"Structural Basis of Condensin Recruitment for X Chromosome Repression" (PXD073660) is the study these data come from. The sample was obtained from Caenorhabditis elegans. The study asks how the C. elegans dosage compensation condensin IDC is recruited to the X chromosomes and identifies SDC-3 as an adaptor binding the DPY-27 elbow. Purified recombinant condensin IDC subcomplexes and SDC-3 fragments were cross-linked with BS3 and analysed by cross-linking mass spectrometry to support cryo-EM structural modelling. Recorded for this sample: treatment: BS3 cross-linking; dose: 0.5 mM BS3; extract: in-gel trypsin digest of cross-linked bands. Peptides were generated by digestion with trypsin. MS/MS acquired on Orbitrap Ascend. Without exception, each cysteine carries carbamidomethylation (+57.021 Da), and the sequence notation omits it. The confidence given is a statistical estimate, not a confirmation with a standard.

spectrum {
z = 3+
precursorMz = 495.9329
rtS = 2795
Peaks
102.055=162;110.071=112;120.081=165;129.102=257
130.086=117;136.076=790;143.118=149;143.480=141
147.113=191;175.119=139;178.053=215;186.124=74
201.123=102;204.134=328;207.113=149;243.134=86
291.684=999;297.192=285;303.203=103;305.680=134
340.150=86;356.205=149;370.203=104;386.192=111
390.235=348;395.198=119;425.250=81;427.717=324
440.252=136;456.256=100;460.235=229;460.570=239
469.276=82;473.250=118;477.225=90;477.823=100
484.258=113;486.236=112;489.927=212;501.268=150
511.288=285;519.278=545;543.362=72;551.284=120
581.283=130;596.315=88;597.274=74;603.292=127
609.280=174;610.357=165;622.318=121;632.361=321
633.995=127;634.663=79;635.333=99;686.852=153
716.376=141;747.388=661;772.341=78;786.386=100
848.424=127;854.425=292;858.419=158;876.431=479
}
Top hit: (+26)-LGKDAVEDLESVGK
Probability: 40%
Neutral mass: 1484.777 Da
Fragment ions: 147.113 -> y1; 204.134 -> y2; 303.203 -> y3; 390.235 -> y4; 519.278 -> y5; 632.361 -> y6; 747.388 -> y7; 876.431 -> y8; 581.283 -> y11++; 440.252 -> b4; 511.288 -> b5; 610.357 -> b6; 305.680 -> b6++; 370.203 -> b7++; 854.425 -> b8; 427.717 -> b8++; 484.258 -> b9++; 129.102 -> y1-H2O; 130.086 -> y1-NH3; 186.124 -> y2-H2O; 501.268 -> y5-H2O; 858.419 -> y8-H2O; 489.927 -> precursor-H2O+++; 243.134 -> LE internal; 102.055 -> imm. E